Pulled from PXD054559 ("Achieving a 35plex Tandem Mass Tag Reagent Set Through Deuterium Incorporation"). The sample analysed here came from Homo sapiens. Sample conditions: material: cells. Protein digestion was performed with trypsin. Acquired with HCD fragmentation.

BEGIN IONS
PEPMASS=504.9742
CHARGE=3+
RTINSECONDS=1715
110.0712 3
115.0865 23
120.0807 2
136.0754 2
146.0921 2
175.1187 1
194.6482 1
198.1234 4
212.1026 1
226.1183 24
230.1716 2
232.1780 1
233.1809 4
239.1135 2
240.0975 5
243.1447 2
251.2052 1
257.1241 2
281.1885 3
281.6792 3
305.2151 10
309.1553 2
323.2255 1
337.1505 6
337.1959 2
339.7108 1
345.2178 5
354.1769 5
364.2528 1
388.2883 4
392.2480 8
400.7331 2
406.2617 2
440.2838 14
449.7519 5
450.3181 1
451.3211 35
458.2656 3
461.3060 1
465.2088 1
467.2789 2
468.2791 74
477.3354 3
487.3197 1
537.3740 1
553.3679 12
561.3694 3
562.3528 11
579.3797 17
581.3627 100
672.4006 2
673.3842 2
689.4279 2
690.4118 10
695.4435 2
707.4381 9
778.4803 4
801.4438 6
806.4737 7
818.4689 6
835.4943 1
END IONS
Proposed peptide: [TMTpro]-YLPQQQK[TMTpro]
Est. probability: 99%
Theoretical neutral mass: 1511.8957 Da
Protein match: Protein mono-ADP-ribosyltransferase PARP4 (PARP4, Q9UKK3)
Organism: Homo sapiens
Measured neutral mass: 1511.901 Da
Explained peaks: y1 451.3211; y2 579.3797; y3 707.4381; y4 835.4943; b1 468.2791; b2 581.3627; b4 806.4737; y2-H2O 561.3694; y2-NH3 562.3528; y2-NH3++ 281.6792; y3-H2O 689.4279; y3-NH3 690.4118; y4-NH3 818.4689; y5-NH3++ 458.2656; a1 440.2838; a2 553.3679; a4 778.4803; PQ-CO internal 198.1234; PQ internal 226.1183; QQ internal 257.1241; PQQ internal 354.1769; Imm-Y 136.0754; intact tag 305.2151